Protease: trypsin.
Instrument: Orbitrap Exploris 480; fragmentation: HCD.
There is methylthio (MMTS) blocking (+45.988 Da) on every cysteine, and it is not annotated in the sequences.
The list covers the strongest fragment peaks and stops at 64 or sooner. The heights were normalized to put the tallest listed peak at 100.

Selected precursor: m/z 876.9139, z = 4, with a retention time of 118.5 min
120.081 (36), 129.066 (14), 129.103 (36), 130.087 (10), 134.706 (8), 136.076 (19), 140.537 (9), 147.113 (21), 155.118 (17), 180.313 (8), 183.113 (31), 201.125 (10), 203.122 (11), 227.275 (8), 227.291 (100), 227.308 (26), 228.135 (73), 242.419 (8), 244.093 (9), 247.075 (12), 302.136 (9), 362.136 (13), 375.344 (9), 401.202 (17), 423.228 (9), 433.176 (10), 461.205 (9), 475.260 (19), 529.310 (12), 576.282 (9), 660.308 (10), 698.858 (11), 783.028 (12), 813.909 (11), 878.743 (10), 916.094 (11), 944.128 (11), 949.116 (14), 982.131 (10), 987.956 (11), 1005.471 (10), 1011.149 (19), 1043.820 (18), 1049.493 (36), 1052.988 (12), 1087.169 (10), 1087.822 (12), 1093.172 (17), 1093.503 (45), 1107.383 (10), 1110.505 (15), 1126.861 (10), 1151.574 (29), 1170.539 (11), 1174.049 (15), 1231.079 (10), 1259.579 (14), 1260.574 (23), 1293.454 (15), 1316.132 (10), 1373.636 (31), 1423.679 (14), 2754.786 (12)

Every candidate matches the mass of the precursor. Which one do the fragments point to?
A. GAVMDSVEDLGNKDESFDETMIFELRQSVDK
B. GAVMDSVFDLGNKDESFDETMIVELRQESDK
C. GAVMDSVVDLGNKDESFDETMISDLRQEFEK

C; GAVMDSVVDLGNKDESFDETMISDLRQEFEK.

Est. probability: 90%
Identified fragments: 228.14: b3 | 1093.50: y28^3 iso1 | 1049.49: y27^3 | 129.10: y1-H2O | 120.08: Imm-F | 183.11: int(IS-H2O) | 1373.64: y23^2 | 1151.57: y9 | 147.11: y1 | 1011.15: y26^3 | 475.26: y7^2 | 1093.17: y28^3 | 401.20: int(DSVV) | 1174.05: y19^2 | 1259.58: y21^2 | 129.07: b2 | 949.12: y24^3 | 247.08: int(MD) | 783.03: y19^3 | 987.96: y16^2 | 916.09: y23^3 | 433.18: int(VMDS) | 1231.08: y20^2 | 201.13: int(IS) | 130.09: y1-NH3 | 982.13: y25^3 | 660.31: b7 | 1316.13: y22^2 | 423.23: y3 | 302.14: int(DSV)